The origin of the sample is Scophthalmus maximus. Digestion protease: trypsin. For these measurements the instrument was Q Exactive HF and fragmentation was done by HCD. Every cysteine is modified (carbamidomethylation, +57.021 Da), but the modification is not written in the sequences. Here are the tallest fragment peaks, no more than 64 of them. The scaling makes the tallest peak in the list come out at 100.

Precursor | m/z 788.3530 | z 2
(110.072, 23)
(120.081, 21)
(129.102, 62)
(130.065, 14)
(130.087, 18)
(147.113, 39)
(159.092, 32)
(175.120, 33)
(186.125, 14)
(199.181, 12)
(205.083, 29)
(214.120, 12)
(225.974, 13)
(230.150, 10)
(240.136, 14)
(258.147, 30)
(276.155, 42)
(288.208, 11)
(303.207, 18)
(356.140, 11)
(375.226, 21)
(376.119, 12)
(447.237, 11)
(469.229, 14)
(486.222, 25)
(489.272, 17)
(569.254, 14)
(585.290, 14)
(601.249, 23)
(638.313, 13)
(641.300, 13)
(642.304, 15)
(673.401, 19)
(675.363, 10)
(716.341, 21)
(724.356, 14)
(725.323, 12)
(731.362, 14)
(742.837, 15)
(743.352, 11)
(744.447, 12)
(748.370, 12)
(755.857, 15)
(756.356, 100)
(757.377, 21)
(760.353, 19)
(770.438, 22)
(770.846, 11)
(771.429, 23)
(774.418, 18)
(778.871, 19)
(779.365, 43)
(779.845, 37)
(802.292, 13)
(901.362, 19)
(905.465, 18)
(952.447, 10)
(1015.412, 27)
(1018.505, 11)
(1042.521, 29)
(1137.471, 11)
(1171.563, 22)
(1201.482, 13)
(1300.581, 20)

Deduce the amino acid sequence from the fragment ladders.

Since the precursor at m/z 788.3530 has charge 2+, its neutral mass is 1574.691 Da.

y ions read from the C-terminal end; the starting point is water plus a proton (19.018):
y1 147.113: +128.095 = K
y2 276.155: +129.042 = E
y3 375.226: +99.071 = V
y? 774.418: +399.192 = a gap that this step does not resolve
y? 905.465: +131.047 = M
y? 1042.521: +137.056 = H
y? 1171.563: +129.042 = E
Last y ion to whole peptide (MH+): 404.14 = a gap that this step does not resolve

Reading from the N-terminal end, the b series starts at a proton (1.007):
b? 802.292: +801.285 = a gap that this step does not resolve
b? 901.362: +99.070 = V
b? 1015.412: +114.050 = N
b? 1201.482: +186.070 = W
Whole peptide (MH+, less water) minus the last b ion: 356.21 = a gap that this step does not resolve

Combined: {404.14}EHMVNWVEK. These steps give only the mass of each gap.

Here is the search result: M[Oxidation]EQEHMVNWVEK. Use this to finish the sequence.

The gap of 404.14 is M[Oxidation]EQ, calculated 404.137.
Calculated mass 1574.686 Da; observed 1574.691 Da.

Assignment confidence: confident
Peaks accounted for: [(110.072, "Imm-H"), (129.102, "y1-H2O+"), (130.087, "y1-NH3+"), (147.113, "y1+"), (159.092, "Imm-W"), (258.147, "y2-H2O+"), (276.155, "y2+"), (375.226, "y3+"), (601.249, "b9++"), (756.356, "p-CH4SO++"), (774.418, "y6+"), (779.845, "p-NH3++"), (802.292, "b6+"), (901.362, "b7+"), (905.465, "y7+"), (1015.412, "b8+"), (1042.521, "y8+"), (1171.563, "y9+"), (1201.482, "b9+")]